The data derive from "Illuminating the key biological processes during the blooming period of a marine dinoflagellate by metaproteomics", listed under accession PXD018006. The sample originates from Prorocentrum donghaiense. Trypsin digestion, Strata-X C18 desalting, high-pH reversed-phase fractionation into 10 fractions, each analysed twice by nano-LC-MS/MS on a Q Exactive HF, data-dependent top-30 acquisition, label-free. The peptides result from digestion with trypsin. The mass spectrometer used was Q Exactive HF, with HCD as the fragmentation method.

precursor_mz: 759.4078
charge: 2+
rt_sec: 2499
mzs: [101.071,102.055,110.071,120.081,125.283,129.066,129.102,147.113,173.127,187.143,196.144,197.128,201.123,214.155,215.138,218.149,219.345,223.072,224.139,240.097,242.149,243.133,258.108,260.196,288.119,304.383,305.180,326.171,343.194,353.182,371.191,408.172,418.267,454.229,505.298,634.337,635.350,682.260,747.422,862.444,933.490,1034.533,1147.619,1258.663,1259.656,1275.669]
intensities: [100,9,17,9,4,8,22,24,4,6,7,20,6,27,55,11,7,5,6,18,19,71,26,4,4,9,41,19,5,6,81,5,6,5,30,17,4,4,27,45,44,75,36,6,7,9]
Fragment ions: 101.071 (Q immonium); 102.055 (E immonium); 129.102 (y1-H2O+); 147.113 (y1+); 201.123 (y2-NH3+); 214.155 (internal QL-CO); 215.138 (a2+); 218.149 (y2+); 240.097 (internal EQ-H2O); 242.149 (internal QL); 243.133 (b2+); 258.108 (internal EQ); 288.119 (internal TAD); 305.180 (y3+); 343.194 (a3+); 353.182 (b3-H2O+); 371.191 (b3+); 418.267 (y4+); 505.298 (y5+); 634.337 (y6+); 747.422 (y7+); 862.444 (y8+); 933.490 (y9+); 1034.533 (y10+); 1147.619 (y11+); 1258.663 (y12-NH3+); 1259.656 (y12-NH3+ M+1); 1275.669 (y12+)
Possible sequences: {"IEQLTADIESLSAK": "99%"}
Precursor error: +1.7 ppm
Intensity explained: 85%
Backbone bonds with an ion: 12 of 13
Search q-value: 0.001
Protein: Uncharacterized protein (PCOR1329_LOCUS36210, A0ABN9T7N3)
Location: 98-111
Order not fixed by the main ion series: I1-E2